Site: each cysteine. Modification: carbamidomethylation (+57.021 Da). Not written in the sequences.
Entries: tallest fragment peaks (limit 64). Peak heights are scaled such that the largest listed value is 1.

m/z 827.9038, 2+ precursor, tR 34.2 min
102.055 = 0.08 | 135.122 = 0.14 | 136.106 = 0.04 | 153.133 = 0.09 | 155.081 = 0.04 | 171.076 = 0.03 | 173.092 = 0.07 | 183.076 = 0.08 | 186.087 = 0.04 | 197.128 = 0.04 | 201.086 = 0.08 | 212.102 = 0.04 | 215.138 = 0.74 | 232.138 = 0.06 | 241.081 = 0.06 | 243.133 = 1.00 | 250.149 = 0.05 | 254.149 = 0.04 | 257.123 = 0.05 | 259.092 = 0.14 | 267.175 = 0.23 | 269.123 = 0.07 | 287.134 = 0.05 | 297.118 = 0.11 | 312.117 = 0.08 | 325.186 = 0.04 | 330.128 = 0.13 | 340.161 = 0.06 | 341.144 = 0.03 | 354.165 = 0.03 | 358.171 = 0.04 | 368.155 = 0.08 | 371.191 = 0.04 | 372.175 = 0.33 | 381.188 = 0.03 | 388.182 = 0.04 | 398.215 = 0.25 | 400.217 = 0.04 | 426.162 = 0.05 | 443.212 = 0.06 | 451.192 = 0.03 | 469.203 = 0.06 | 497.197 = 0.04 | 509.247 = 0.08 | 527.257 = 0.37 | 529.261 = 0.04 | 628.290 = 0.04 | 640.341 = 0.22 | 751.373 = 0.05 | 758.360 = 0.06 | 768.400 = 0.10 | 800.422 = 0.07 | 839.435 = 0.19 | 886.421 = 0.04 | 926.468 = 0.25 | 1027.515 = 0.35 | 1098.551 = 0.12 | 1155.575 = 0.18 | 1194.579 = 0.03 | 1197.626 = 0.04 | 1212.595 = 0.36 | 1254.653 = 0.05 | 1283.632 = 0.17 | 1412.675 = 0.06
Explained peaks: 153.133 [y(1)]; 267.175 [y(2)]; 398.215 [y(3)]; 527.257 [y(4)]; 640.341 [y(5)]; 768.400 [y(6)]; 839.435 [y(7)]; 926.468 [y(8)]; 1027.515 [y(9)]; 1098.551 [y(10)]; 1155.575 [y(11)]; 1212.595 [y(12)]; 1283.632 [y(13)]; 1412.675 [y(14)]; 243.133 [b(2)]; 372.175 [b(3)]; 443.212 [b(4)]; 628.290 [b(7)]; 135.122 [y(1)-H2O]; 136.106 [y(1)-NH3]; 250.149 [y(2)-NH3]; 381.188 [y(3)-NH3]; 509.247 [y(4)-H2O]; 751.373 [y(6)-NH3]; 1194.579 [y(12)-H2O]; 354.165 [b(3)-H2O]; 215.138 [a(2)]; 155.081 [AT-H2O internal]; 173.092 [AT internal]; 183.076 [EA-H2O internal]; 186.087 [AGG internal]; 201.086 [EA internal]; 241.081 [EE-H2O internal]; 257.123 [AGGA internal]; 259.092 [EE internal]; 269.123 [SAQ-H2O internal]; 287.134 [SAQ internal]; 312.117 [EEA-H2O internal]; 330.128 [EEA internal]; 371.191 [QIE internal]; 388.182 [TSAQ internal]; 400.217 [SAQI internal]; 102.055 [imm. E]
Suggested sequence: LEEAGGATSAQIEMNK(+6.02)
Confidence: 0.99
Mods: a heavy SILAC label on K16
Elemental formula: C61[13C]6H113N19O27S
Bonds covered: 14 of 15
Observed mass: 1653.793 Da
Order taken from the database: L1-E2

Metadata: Sample origin: Mus musculus. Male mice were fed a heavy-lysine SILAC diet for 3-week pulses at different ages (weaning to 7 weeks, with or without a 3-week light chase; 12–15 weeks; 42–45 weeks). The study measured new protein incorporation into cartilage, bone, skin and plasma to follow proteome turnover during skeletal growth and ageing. The sample: treatment: pulsed SILAC heavy lysine diet. Digestion protease: trypsin. Fragmentation: HCD.